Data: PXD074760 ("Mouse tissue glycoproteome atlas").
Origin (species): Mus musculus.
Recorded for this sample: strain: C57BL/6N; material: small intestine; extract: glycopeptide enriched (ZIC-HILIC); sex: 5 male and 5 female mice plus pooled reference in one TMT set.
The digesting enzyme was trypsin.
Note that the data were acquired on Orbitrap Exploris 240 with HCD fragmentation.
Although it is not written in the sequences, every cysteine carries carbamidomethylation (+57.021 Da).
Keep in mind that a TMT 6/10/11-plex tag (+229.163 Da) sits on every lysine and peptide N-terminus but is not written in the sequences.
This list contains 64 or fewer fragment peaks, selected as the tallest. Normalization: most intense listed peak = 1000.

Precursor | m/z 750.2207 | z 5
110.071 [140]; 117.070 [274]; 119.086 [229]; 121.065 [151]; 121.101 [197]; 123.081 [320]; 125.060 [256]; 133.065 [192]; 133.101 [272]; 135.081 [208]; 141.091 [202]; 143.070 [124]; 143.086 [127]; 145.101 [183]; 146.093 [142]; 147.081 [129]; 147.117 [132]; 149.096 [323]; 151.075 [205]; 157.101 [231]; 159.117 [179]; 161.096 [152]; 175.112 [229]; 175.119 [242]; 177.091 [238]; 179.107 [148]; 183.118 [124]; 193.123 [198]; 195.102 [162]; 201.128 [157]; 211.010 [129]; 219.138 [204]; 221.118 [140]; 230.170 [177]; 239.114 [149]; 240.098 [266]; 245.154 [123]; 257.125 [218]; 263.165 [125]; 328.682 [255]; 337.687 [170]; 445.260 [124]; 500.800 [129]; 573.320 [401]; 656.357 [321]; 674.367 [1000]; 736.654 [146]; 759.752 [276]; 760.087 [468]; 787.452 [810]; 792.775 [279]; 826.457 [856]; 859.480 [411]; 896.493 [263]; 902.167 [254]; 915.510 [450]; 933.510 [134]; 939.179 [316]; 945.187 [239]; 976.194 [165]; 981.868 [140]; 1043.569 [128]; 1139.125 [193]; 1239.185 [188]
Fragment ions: 175.119 y1+; 500.800 y8++; 1139.125 y17++; 759.752 y17+++; 792.775 y18+++; 1239.185 y19++; 826.457 y19+++; 859.480 y20+++; 902.167 y21+++; 445.260 b2+; 573.320 b3+; 674.367 b4+; 787.452 b5+; 915.510 b6+; 1043.569 b7+; 656.357 b4-H2O+; 230.170 whole tag; 760.087 y17+++ iso1
Best hit: QSQTLQQQVTVNTEELKGFEVQVTELRR
ID confidence: 0.90
Runners-up: none close
Calculated monoisotopic mass: 3746.0368 Da
Precursor error: +8.1 ppm
Share of listed intensity explained: 43%
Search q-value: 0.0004
Protein match: Keratin, type I cytoskeletal 20 (Krt20, Q9D312)
Protein positions: 271-298
Species: Mus musculus
Precursor neutral mass: 3746.067 Da